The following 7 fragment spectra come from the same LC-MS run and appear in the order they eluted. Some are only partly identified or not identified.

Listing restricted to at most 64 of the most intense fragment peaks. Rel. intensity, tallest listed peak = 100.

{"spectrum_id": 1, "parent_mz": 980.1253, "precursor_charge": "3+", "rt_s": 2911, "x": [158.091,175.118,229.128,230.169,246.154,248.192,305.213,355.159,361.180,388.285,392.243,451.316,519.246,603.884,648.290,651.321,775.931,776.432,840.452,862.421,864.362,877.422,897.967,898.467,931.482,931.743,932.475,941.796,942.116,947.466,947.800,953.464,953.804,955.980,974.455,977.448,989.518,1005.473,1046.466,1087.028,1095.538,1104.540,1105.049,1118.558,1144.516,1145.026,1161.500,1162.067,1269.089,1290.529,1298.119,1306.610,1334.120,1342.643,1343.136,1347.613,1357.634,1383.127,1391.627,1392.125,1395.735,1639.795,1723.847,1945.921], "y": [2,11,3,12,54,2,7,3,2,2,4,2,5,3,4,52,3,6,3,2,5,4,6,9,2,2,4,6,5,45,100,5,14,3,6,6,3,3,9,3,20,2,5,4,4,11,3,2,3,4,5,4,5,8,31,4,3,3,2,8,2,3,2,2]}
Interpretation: (+304.21)-SSGDPEQIK(+304.21)EDS(+79.97)LSEESADAR
Probability correct: 0.99
Theoretical neutral mass: 2937.3738 Da; Share of listed intensity explained: 70%; Taxon: Homo sapiens; Measured neutral mass: 2937.354 Da; Order not fixed by the main ion series: S2-D4, P5-E6, S14-E15, S17-A18
Ions assigned:
y1-NH3: 158.091
y1: 175.118
y2-NH3: 229.128
y2: 246.154
cleaved tag: 305.213
int(PEQ): 355.159
y3: 361.180
b1: 392.243
y5: 519.246
y6: 648.290
b4: 651.321
b9^2: 775.931
b9^2 iso1: 776.432
b10^2: 840.452
y8: 864.362
b6: 877.422
b11^2: 897.967
b11^2 iso1: 898.467
b12-H3PO4^2: 932.475
precursor-H3PO4^3: 947.466
precursor-H3PO4^3 iso1: 947.800
precursor-NH3^3: 974.455
y9: 977.448
b7: 1005.473
y10-H3PO4: 1046.466
y17-H3PO4^2: 1095.538
b8: 1118.558
y17^2: 1144.516
y11-H3PO4: 1161.500
y12-H3PO4: 1290.529
b19-H3PO4^2: 1298.119

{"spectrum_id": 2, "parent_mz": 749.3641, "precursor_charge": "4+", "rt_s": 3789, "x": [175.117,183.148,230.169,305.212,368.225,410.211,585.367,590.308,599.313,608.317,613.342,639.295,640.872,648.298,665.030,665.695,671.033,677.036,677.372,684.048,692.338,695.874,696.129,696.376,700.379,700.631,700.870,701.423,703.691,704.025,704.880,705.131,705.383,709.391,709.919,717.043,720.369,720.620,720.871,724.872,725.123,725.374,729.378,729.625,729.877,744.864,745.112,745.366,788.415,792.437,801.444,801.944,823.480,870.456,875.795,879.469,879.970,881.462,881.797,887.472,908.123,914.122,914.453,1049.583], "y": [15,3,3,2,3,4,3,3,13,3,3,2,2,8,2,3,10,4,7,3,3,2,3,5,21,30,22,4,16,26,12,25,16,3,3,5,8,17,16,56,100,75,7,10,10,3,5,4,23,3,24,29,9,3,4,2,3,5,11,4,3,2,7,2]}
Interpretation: (+304.21)-TQGAGS(+79.97)PRSS(+79.97)PSHTISRPIPMPIR
Probability correct: 0.60
Alternatives: (+304.21)-T(+79.97)QGAGSPRSS(+79.97)PSHTISRPIPMPIR, probability 0.15; (+304.21)-TQGAGS(+79.97)PRS(+79.97)SPSHTISRPIPMPIR, probability 0.05
Measured neutral mass: 2993.427 Da
Ions assigned for the first candidate:
y1: 175.117
cleaved tag: 305.212
y3-NH3: 368.225
y5: 613.342
y11^2: 640.872
b10-H3PO4^2: 648.298
y18^3: 703.691
y18^3 iso1: 704.025
precursor-H3PO4^4: 724.872
precursor-H3PO4^4 iso1: 725.123
precursor-H3PO4^4 iso2: 725.374
precursor-H2O^4: 744.864
precursor-NH3^4: 745.112
precursor-NH3^4 iso1: 745.366
b6-H3PO4: 788.415
y14-H2O^2: 792.437
y14^2: 801.444
y14^2 iso1: 801.944
y7: 823.480
y16-H3PO4^2: 879.469
y16-H3PO4^2 iso1: 879.970
y9-NH3: 1049.583

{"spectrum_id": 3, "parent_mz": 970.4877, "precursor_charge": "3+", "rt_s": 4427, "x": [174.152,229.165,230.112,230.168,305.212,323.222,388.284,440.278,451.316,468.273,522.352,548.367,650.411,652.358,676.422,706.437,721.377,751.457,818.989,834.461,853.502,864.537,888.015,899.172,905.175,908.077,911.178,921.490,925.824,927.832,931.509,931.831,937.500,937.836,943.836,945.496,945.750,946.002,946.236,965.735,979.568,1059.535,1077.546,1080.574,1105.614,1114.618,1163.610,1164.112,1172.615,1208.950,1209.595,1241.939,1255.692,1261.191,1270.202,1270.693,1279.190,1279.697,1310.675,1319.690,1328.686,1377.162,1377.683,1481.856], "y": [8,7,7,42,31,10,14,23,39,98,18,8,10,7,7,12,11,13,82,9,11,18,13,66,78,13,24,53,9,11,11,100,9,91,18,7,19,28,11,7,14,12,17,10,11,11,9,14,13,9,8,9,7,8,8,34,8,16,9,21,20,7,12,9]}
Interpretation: (+304.21)-YPSSIS(+79.97)SS(+79.97)PQK(+304.21)DLTQAK(+304.21)
Probability correct: 0.50
Alternatives: (+304.21)-YPSS(+79.97)ISSS(+79.97)PQK(+304.21)DLTQAK(+304.21), probability 0.45
Measured neutral mass: 2908.441 Da
Ions assigned for the first candidate:
int(TQ): 230.112
cleaved tag: 305.212
a1: 440.278
y1: 451.316
b1: 468.273
y2: 522.352
y3: 650.411
b3: 652.358
y7^2: 706.437
b4-H2O: 721.377
y4: 751.457
y9^2: 818.989
b5-H2O: 834.461
y10-H3PO4^2: 853.502
y5: 864.537
b6-H3PO4: 921.490
y11-NH3^2: 937.500
precursor-H3PO4^3: 937.836
y11^2: 946.002
y6: 979.568
y14-H3PO4^2: 1080.574
y16-H3PO4^2: 1172.615

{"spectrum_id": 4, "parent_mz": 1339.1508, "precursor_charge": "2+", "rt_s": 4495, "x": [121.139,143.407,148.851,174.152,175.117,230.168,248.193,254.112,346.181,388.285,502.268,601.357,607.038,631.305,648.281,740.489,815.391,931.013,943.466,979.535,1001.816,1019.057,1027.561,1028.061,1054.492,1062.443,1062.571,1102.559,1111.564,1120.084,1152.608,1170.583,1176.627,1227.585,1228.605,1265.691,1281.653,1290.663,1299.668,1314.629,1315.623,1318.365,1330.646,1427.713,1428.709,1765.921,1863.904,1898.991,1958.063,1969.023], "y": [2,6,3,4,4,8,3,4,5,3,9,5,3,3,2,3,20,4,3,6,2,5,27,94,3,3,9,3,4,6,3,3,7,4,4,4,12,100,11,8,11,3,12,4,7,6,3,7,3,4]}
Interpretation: (+42.01)-ADLDS(+79.97)PPK(+304.21)LSGVQQPSEGVGGGR
Probability correct: 0.99
Theoretical neutral mass: 2676.3081 Da; Share of listed intensity explained: 28%; Taxon: Homo sapiens; Measured neutral mass: 2676.287 Da; Order not fixed by the main ion series: A1-S5, P6-K8, V12-Q13, P15-S16, G18-V19
Ions assigned:
y1: 175.117
y4: 346.181
y6: 502.268
y7: 631.305
int(PPK(+304.21)L): 740.489
y9: 815.391
y10: 943.466
y18-NH3^2: 1019.057
y18^2: 1027.561
y11-NH3: 1054.492
y19-NH3^2: 1102.559
b8-H3PO4: 1152.608
y12: 1170.583
y13: 1227.585
b9-H3PO4: 1265.691
y14: 1314.629
y14 iso1: 1315.623
precursor-NH3^2: 1330.646
y15: 1427.713

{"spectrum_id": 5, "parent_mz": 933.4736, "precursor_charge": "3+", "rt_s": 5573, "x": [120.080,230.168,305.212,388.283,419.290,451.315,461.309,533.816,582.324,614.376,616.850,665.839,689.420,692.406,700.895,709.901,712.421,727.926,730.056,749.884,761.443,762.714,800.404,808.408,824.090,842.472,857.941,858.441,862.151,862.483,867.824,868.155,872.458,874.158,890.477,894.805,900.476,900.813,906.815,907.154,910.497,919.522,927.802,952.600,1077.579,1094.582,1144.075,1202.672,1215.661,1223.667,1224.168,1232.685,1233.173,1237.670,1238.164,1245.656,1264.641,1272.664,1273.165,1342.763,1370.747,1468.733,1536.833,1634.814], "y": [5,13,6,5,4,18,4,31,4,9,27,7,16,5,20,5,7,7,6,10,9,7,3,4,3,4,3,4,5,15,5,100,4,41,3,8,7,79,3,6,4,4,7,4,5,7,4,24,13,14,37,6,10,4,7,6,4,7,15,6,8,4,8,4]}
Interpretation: (+304.21)-RIDFT(+79.97)PVSPAPS(+79.97)PTRGFGK(+304.21)
Probability correct: 0.70
Alternatives: (+304.21)-RIDFTPVS(+79.97)PAPS(+79.97)PTRGFGK(+304.21), probability 0.15
Measured neutral mass: 2797.399 Da
Ions assigned for the first candidate:
F immonium: 120.080
cleaved tag: 305.212
y1: 451.315
b1: 461.309
y7^2: 533.816
y9-H3PO4^2: 616.850
y9^2: 665.839
b3: 689.420
y11-H3PO4^2: 700.895
y4: 712.421
y11^2: 749.884
y14-H3PO4^2: 842.472
precursor-H3PO4^3: 900.813
b5-H3PO4: 919.522
precursor-NH3^3: 927.802
b8-H3PO4: 1202.672
y9-H3PO4: 1232.685
b10-H3PO4: 1370.747
b10: 1468.733
b12-H3PO4: 1634.814

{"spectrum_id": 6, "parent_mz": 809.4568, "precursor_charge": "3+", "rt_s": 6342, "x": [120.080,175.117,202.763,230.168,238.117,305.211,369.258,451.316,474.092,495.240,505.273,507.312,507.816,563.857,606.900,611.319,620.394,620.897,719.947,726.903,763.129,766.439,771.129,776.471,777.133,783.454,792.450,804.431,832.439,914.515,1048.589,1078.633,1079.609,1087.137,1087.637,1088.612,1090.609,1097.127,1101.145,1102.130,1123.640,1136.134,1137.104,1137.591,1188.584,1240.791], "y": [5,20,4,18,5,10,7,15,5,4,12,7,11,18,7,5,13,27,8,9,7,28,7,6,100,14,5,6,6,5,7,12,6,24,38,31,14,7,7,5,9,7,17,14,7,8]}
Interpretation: (+304.21)-K(+304.21)FELLPTPPLS(+79.97)PSRR
Probability correct: 0.45
Alternatives: (+304.21)-K(+304.21)FELLPTPPLSPS(+79.97)RR, probability 0.40; (+304.21)-K(+304.21)FELLPT(+79.97)PPLSPSRR, probability 0.05
Measured neutral mass: 2425.349 Da
Ions assigned for the first candidate:
F immonium: 120.080
y1: 175.117
cleaved tag: 305.211
b1^2: 369.258
y8^2: 495.240
b3^2: 507.312
b4^2: 563.857
b5^2: 620.394
b13^2: 1048.589

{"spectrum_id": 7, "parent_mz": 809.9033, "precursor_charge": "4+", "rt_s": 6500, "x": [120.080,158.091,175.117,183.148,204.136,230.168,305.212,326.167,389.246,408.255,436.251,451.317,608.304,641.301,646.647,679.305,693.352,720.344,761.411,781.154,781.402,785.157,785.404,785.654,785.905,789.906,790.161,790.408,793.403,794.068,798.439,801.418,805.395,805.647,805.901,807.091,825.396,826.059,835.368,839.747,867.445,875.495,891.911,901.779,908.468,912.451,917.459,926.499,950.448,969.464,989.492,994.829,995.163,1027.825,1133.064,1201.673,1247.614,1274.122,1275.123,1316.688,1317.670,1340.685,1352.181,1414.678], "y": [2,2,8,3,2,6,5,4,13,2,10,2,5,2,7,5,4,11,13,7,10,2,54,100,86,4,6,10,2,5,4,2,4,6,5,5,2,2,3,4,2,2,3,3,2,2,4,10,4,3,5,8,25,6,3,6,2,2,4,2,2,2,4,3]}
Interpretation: (+304.21)-MPIDLVIDDREGGSK(+304.21)S(+79.97)DSEDITR
Probability correct: 0.45
Alternatives: (+304.21)-MPIDLVIDDREGGS(+79.97)K(+304.21)SDSEDITR, probability 0.40
Measured neutral mass: 3235.584 Da
Ions assigned for the first candidate:
y1-NH3: 158.091
y1: 175.117
cleaved tag: 305.212
int(PID): 326.167
y3: 389.246
a1: 408.255
b1: 436.251
y15^3: 679.305
y6: 720.344
b4: 761.411
precursor-H3PO4^4: 785.404
precursor-H3PO4^4 iso1: 785.654
precursor-H3PO4^4 iso2: 785.905
b11^2: 801.418
precursor-H2O^4: 805.395
precursor-NH3^4: 805.647
precursor-NH3^4 iso1: 805.901
y19^3: 826.059
y7: 835.368
b17^3: 839.747
y15-H3PO4^2: 969.464
y18-H3PO4^2: 1133.064
b8: 1201.673
b9: 1316.688
y22-H3PO4^2: 1352.181

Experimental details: Organisms in this study: Homo sapiens and Bos taurus. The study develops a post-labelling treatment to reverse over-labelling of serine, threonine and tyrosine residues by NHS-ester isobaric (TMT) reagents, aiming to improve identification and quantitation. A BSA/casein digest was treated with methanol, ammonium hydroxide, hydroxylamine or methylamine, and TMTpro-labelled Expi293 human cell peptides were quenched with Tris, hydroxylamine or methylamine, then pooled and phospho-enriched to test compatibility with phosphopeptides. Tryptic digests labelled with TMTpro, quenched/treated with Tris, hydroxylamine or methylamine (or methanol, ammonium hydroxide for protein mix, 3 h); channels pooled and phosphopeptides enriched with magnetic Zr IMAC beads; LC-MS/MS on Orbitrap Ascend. The protein sample was treated with trypsin for digestion. The fragmentation method was HCD, and the measurements were made on Orbitrap Ascend.